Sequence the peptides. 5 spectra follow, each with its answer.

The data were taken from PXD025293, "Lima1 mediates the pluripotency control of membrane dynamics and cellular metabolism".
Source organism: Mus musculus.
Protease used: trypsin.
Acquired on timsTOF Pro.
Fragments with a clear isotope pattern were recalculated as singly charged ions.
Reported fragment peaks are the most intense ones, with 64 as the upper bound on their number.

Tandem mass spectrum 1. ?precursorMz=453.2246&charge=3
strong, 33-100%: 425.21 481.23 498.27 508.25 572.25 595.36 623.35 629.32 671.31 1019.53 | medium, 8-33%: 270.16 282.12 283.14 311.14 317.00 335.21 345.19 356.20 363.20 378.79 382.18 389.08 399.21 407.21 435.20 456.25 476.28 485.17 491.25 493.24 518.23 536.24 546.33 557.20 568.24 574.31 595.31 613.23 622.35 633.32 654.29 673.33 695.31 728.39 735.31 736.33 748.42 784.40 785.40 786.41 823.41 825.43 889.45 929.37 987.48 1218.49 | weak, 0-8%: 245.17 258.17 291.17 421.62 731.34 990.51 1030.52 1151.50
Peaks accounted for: 335.21 a3; 345.19 b3-18; 363.20 b3; 407.21 y3-18; 425.21 y3; 493.24 b4-17; 508.25 y4-64; 572.25 y4; 595.36 a5; 623.35 b5; 671.31 y5-64; 735.31 y5; 784.40 y6-64; 786.41 b6
Call: KAYFLYM(+15.99)YSR (confidence 0.90)
Observed mass: 1356.652 Da
Order taken from the database: K1-Y3, F4-L5, Y8-R10

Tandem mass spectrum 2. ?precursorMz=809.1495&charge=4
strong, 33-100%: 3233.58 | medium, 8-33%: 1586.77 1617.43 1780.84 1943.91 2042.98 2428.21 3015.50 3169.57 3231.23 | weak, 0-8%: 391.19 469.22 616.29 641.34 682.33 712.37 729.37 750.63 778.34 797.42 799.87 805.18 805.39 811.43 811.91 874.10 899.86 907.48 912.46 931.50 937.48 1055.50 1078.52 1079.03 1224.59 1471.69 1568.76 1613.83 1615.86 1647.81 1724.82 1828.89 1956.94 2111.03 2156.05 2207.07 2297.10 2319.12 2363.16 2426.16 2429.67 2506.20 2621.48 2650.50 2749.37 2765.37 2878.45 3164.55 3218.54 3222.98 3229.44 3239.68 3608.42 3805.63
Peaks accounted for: 391.19 y3; 469.22 b4; 616.29 b5; 641.34 y5; 712.37 y6; 729.37 b6; 937.48 y8; 1078.52 b8; 1224.59 y11; 1471.69 y14-18; 1568.76 y15-18; 1586.77 y15; 1647.81 b13; 1780.84 y17; 1943.91 y18; 2042.98 y19; 2111.03 b18; 2156.05 y20; 2297.10 b20; 2319.12 y21; 2765.37 y24; 2878.45 y25; 3015.50 y26; 3233.58 prec
Call: AM(+15.99)HLFLWYLVYGHPAGHTGEQPALHSER (confidence 0.99)
Observed mass: 3232.569 Da
Order taken from the database: A1-M2, G12-H13, P14-H17, G19-E20, Q21-P22, L24-H25, S26-R28

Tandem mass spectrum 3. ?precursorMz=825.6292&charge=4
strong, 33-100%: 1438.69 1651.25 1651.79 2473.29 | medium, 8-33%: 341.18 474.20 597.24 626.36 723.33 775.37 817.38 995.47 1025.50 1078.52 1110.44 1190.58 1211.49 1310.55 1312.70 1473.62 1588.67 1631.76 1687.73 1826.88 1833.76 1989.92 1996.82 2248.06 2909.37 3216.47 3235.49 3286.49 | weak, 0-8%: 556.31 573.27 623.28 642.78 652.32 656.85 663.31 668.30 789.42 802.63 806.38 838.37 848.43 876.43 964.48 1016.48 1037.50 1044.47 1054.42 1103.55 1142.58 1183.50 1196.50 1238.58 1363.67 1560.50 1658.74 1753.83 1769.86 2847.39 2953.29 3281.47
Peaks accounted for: 597.24 b11-18^2+; 652.32 y12^2+; 775.37 y6; 876.43 y7; 995.47 y18^2+; 1103.55 y10; 1110.44 b10; 1183.50 a11; 1190.58 y11; 1211.49 b11; 1310.55 b12; 1473.62 b13; 1769.86 y16; 1826.88 y17; 1833.76 b17; 1989.92 y18; 1996.82 b18; 2909.37 y27
Call: M(+15.99)NEPHYGHAGTVYGGVM(+15.99)YISGGITHDTFQK (confidence 0.90)
Observed mass: 3298.488 Da
Order taken from the database: M1-E3, P4-G10, G15-M17, G21-I23, H25-K30

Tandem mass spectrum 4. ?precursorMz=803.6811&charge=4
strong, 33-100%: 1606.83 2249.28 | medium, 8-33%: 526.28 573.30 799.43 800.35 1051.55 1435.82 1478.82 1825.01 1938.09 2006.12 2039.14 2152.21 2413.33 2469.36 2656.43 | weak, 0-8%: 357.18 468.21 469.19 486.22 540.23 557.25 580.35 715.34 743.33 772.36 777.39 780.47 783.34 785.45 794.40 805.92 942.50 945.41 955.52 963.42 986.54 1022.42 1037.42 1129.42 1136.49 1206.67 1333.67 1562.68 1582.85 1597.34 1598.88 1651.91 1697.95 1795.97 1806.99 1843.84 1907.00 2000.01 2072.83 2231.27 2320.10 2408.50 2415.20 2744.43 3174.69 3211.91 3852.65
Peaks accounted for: 357.18 b3; 468.21 b4-18; 469.19 b4-17; 486.22 b4; 540.23 b5-17; 557.25 b5; 580.35 y5; 715.34 a6; 743.33 b6; 772.36 a7; 780.47 y7; 783.34 b7-17; 800.35 b7; 945.41 b8-18; 963.42 b8; 1206.67 y21^2+; 1806.99 y16-18; 1825.01 y16; 1938.09 y17; 2039.14 y18; 2152.21 y19; 2231.27 y20-18; 2249.28 y20; 2415.20 b21-17; 2469.36 y22
Call: QDLEAWGYPITLQVYHGLLSFTVHAKPK (confidence 0.90)
Observed mass: 3210.695 Da
Order taken from the database: Q1-L3, Q13-F21, T22-V23, H24-K28

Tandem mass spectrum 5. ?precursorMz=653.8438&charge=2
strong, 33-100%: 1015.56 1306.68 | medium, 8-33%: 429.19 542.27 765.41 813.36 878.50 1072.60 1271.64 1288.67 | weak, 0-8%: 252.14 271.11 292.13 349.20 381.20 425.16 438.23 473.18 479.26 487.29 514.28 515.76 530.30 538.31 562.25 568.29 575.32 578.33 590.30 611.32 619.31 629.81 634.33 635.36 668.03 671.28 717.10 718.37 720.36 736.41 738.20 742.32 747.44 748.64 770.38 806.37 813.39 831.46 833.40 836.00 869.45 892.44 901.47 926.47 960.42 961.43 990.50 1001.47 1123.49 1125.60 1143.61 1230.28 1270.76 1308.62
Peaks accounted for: 292.13 b2; 429.19 b3; 438.23 y4; 479.26 internal-HLID; 514.28 a4; 542.27 b4; 765.41 y7; 770.38 b6; 869.45 b7; 878.50 y8; 926.47 b8; 1015.56 y9; 1125.60 y10-18; 1143.61 y10; 1306.68 prec
Call: YQHLIDVGFSK (confidence 0.99)
Observed mass: 1305.673 Da
Order taken from the database: I5-D6, F9-K11